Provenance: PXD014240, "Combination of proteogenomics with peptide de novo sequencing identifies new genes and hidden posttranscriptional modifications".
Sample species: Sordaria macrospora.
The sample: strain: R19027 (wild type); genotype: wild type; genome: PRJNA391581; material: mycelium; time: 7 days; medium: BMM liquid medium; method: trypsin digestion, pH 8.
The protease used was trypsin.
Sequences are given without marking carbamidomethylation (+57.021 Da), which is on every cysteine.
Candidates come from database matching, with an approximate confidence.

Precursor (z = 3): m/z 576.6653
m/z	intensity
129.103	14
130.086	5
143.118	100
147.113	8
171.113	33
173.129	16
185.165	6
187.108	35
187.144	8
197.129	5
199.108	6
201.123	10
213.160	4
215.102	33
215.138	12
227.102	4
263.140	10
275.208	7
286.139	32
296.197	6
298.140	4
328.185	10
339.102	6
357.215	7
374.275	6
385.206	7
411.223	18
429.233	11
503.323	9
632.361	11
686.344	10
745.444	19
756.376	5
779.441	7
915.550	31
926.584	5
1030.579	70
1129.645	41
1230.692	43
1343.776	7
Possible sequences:
1. AVDVLTVDGLLEEVKK | confident, 99%
Mass error: +1.4 ppm
Matched intensity: 89%
Backbone bonds with an ion: 13 of 15
Species: Sordaria macrospora
Observed mass: 1726.974 Da
Peak annotations: 147.11 y(1), 275.21 y(2), 374.28 y(3), 503.32 y(4), 632.36 y(5), 745.44 y(6), 915.55 y(8), 1030.58 y(9), 1129.65 y(10), 1230.69 y(11), 1343.78 y(12), 779.44 y(14)++, 171.11 b(2), 286.14 b(3), 385.21 b(4), 129.10 y(1)-H2O, 130.09 y(1)-NH3, 143.12 a(2), 357.22 a(4), 173.13 int TV-CO, 185.17 int VL-CO, 187.11 int VD-CO, 187.14 int LT-CO, 197.13 int LT-H2O, 201.12 int TV, 213.16 int VL, 215.10 int VD, 215.14 int LT, 328.19 int DVL, 429.23 int DVLT